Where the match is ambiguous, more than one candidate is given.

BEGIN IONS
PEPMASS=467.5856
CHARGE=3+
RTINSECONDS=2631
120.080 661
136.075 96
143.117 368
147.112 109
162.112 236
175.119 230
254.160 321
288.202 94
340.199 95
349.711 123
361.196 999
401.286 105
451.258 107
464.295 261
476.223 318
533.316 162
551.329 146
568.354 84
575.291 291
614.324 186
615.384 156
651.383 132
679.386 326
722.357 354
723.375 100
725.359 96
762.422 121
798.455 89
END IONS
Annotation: 120.080 -> immonium F, 175.119 -> y1, 254.160 -> b2, 340.199 -> b6++, 361.196 -> y2, 464.295 -> b4, 476.223 -> y3, 533.316 -> b5-H2O, 551.329 -> b5, 575.291 -> y4, 679.386 -> b6, 722.357 -> y5
Proposed sequence: RPPLSQFVDWR
P(correct): 0.99
Modified residues: none; Formula: C65H97N19O16; Precursor error: -0.8 ppm; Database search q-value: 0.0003; Protein: Liprin-beta homolog (hlb-1, Q94071); Stretches of unproven order: R1-P2, P3-L4

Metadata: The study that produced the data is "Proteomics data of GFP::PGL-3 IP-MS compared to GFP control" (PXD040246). Sample species: Caenorhabditis elegans. Sample conditions: material: embryos; treatment: heat stress (26 °C); extract: GFP-Trap immunoprecipitation. The digestion used trypsin. Acquired on Orbitrap Exploris 480 with HCD.